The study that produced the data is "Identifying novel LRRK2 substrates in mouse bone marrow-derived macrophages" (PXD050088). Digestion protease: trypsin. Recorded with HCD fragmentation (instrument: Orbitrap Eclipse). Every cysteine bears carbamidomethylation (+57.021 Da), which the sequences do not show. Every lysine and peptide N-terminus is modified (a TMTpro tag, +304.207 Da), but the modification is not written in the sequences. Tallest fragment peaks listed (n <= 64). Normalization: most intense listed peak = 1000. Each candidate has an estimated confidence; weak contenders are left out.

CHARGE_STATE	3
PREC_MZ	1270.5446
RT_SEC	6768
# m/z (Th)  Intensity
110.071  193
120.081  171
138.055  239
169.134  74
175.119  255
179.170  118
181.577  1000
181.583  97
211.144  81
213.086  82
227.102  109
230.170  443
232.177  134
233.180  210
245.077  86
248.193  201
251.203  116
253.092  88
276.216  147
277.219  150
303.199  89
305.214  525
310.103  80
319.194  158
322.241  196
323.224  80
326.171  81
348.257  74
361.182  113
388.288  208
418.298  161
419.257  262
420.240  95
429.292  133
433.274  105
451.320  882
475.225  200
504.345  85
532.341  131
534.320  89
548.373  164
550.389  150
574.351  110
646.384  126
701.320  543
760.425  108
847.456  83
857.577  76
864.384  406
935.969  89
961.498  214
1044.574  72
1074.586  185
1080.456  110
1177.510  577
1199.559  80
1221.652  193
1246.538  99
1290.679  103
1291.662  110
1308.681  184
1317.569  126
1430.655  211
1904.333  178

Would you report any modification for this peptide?
Yes, the peptide carries phosphorylation on S15 and phosphorylation on S20.

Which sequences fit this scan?
1. NLNNSNLFSPVNHDS[Phospho]EDLAS[Phospho]PSEYPENGER, 99%

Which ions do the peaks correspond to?
immonium H (110.071) | immonium F (120.081) | y1 (175.119) | int PE (227.102) | int ED (245.077) | int HD (253.092) | whole tag (305.214) | y3 (361.182) | b1 (419.257) | y4 (475.225) | a2 (504.345) | b2 (532.341) | b3 (646.384) | y6 (701.320) | b4 (760.425) | b5 (847.456) | y7 (864.384) | b14^2 (935.969) | b6 (961.498) | b7 (1074.586) | y9 (1080.456) | y10 (1177.510) | b8 (1221.652) | y11-H3PO4 (1246.538) | b9-H2O (1290.679) | b9-NH3 (1291.662) | b9 (1308.681) | y12-H3PO4 (1317.569) | y13-H3PO4 (1430.655)

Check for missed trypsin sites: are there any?
Missed sites: 0.

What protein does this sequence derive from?
Nuclear pore complex protein Nup98-Nup96 (Nup98, Q6PFD9), residues 604 to 633.

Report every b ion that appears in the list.
b1, b2, b3, b4, b5, b6, b7, b8, b9 and b14.